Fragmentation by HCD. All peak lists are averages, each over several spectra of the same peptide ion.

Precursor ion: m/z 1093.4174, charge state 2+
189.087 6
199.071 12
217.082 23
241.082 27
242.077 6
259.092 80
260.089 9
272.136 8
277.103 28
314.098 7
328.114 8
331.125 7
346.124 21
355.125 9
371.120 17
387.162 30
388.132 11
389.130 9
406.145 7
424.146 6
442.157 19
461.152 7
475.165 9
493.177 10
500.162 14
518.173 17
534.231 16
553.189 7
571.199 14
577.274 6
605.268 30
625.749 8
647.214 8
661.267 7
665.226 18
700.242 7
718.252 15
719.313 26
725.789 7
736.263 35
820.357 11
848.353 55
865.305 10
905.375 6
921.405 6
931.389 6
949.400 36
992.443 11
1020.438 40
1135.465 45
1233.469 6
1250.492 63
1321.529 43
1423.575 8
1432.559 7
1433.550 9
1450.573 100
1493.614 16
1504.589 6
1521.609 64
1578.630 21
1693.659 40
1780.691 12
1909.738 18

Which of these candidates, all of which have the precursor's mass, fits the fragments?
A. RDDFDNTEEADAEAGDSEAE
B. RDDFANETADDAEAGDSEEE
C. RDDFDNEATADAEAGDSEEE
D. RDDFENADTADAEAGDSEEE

Candidate B.

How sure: 0.99
Explained peaks:
189.087,SE-CO internal
199.071,SE-H2O internal
217.082,SE internal
242.077,GDS-H2O internal
259.092,y(2)-H2O
260.089,GDS internal
272.136,b(2)
277.103,y(2)
328.114,SEE-H2O internal
331.125,AGDS internal
346.124,SEE internal
387.162,b(3)
388.132,y(3)-H2O
389.130,GDSE internal
406.145,y(3)
461.152,DSEE internal
475.165,y(4)-H2O
493.177,y(4)
534.231,b(4)
577.274,a(5)
605.268,b(5)
625.749,b(11)(2+)
647.214,y(6)-H2O
661.267,b(12)(2+)
665.226,y(6)
718.252,y(7)-H2O
719.313,b(6)
725.789,b(13)(2+)
736.263,y(7)
820.357,a(7)
848.353,b(7)
865.305,y(8)
921.405,a(8)
931.389,b(8)-H2O
949.400,b(8)
992.443,a(9)
1020.438,b(9)
1135.465,b(10)
1233.469,b(11)-NH3
1250.492,b(11)
1321.529,b(12)
1432.559,b(13)-H2O
1433.550,b(13)-NH3
1450.573,b(13)
1493.614,a(14)
1504.589,b(14)-NH3
1521.609,b(14)
1578.630,b(15)
1693.659,b(16)
1780.691,b(17)
1909.738,b(18)